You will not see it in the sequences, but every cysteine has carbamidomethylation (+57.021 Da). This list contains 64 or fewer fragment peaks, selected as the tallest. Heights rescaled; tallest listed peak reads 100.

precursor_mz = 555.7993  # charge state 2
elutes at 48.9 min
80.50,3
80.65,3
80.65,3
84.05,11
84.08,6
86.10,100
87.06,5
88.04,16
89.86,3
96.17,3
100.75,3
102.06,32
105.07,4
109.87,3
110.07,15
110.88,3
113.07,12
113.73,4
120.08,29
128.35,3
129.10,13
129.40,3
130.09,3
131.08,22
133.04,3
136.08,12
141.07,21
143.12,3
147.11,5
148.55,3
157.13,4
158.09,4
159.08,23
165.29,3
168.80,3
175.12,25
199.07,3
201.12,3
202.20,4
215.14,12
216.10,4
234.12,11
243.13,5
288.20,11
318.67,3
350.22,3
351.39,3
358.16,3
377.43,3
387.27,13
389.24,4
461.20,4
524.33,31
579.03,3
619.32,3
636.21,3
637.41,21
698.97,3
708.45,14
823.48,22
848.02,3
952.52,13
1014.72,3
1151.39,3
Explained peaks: y1 +R (175.12), y2 +L (288.20), y3 +V (387.27), y4 +H (524.33), y5 +L (637.41), y6 +A (708.45), y7 +D (823.48), y8 +E (952.52), b2 +GT (159.08), y1-NH3 (158.09), b2-H2O (141.07), a2 (131.08), int LHV (350.22), immonium E-H2O (84.05), immonium L/I (86.10), immonium D (88.04), immonium E (102.06), immonium H (110.07)
Peptide call: GTEDALHVLR (99%)
Elemental formula: C47H79N15O16; Theoretical neutral mass: 1109.5829 Da; Backbone bonds with an ion: 8 of 9; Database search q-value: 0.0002; Neutral mass: 1109.584 Da; Order not shown by the fragments: G1-T2

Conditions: Proteolytic enzyme: trypsin. Instrument for these spectra: Q Exactive.